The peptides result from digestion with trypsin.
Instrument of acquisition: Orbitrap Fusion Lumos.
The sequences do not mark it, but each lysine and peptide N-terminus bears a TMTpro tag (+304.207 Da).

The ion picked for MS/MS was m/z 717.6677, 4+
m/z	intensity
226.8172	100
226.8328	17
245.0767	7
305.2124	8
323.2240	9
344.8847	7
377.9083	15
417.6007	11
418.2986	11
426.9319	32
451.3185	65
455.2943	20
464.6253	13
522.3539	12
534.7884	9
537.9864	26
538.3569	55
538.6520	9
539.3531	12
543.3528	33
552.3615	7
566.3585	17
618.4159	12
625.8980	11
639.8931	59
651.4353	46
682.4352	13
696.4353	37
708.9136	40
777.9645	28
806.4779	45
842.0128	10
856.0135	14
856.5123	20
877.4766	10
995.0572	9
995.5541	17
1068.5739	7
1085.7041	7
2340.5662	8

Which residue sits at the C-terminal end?
Lysine [K].

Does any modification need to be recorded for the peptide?
Nope.

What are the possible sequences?
KAHSVFIYGVYDEVLSK
Probability: 0.99
Alternative assignments: nothing close

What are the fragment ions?
y(1) (451.3185) | b(6)^2 (639.8931) | y(3) (651.4353) | b(9)^2 (806.4779) | b(7)^2 (696.4353) | b(6)^3 (426.9319) | b(8)^2 (777.9645) | b(9)^3 (537.9864) | b(10)^2 M+1 (856.5123) | b(12)^2 M+1 (995.5541) | b(5)^2 (566.3585) | b(5)^3 (377.9083) | b(10)^2 (856.0135) | b(7)^3 (464.6253) | b(12)^2 (995.0572) | whole tag (305.2124) | internal DE (245.0767) | b(4)^3 (344.8847)